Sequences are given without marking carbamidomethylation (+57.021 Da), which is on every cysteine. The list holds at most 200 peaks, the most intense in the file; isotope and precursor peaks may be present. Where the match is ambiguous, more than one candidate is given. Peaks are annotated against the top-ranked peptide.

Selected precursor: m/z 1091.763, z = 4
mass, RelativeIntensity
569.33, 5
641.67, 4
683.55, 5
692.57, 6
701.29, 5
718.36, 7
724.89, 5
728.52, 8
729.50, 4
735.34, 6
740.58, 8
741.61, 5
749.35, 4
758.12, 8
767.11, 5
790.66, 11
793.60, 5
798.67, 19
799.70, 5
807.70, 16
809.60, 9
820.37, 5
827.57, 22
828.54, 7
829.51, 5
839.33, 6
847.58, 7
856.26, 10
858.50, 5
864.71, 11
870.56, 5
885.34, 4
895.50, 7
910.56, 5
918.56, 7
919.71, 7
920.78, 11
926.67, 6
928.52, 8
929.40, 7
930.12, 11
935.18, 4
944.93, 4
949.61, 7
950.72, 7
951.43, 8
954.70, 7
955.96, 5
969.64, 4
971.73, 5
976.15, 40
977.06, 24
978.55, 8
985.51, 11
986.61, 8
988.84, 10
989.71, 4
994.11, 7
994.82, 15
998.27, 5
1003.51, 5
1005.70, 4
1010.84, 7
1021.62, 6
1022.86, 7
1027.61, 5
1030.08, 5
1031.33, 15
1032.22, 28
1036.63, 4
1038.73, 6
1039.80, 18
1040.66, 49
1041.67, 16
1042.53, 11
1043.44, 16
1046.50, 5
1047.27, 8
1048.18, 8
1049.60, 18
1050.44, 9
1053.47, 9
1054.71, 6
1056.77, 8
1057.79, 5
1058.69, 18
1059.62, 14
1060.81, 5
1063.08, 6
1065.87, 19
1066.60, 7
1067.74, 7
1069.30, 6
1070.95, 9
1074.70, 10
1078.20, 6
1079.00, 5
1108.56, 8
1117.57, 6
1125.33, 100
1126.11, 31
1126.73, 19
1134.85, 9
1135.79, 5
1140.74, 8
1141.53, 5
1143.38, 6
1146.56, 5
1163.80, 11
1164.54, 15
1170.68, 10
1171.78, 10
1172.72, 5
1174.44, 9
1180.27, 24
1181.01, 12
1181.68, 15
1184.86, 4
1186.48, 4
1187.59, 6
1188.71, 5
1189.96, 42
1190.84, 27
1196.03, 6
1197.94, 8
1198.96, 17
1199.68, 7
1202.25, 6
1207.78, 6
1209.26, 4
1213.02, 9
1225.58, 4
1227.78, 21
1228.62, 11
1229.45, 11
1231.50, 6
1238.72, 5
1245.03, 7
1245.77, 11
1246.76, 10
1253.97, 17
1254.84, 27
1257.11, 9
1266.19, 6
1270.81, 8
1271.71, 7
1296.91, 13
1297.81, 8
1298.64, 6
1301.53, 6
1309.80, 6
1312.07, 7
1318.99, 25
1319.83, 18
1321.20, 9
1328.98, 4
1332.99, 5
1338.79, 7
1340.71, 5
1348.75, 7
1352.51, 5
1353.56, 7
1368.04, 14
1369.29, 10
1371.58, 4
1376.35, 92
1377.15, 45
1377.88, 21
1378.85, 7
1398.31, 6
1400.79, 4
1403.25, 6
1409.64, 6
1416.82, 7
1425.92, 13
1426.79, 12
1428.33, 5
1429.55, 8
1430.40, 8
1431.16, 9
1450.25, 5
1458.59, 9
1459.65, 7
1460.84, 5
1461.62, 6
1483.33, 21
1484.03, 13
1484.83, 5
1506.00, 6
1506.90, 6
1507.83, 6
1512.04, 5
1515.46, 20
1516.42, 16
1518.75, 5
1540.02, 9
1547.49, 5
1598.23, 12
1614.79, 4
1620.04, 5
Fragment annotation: 1125.33 -> y19 2+; 1376.35 -> y23 2+; 1189.96 -> y20 2+; 976.15 -> y16 2+; 1318.99 -> y22 2+; 827.57 -> b8; 1483.33 -> y25 2+; 1058.69 -> b19 2+; 807.70 -> b15 2+; 1425.92 -> y24 2+; 1170.68 -> b11; 758.12 -> b14 2+; 978.55 -> y8; 928.52 -> b9; 828.54 -> b8 M+1
Top candidate: GGVYHTLVTNQTQDVDEEEGLQDDEEEELIAEFIQDKK
Certainty: 90%
Next best: n/a
Monoisotopic mass: 4363.0139 Da; Bond coverage: 11 of 37; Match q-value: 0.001; Source protein: Multidrug resistance protein 1 (A0A8W8MIK6); Position in protein: 702-739; Organism: Magallana gigas; Neutral mass: 4363.023 Da; Order not shown by the fragments: G1-V8, N10-Q11, T12-Q13, G20-Q22, D23-I30, A31-K38

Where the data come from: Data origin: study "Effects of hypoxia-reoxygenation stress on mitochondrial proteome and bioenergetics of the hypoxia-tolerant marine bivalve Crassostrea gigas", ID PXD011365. The specimen is from Magallana gigas. The sample: material: gill mitochondria; extract: phosphoprotein-enriched mitochondrial proteins. Proteolysis was carried out with trypsin. The fragment scans are low resolution (about ±0.5 m/z).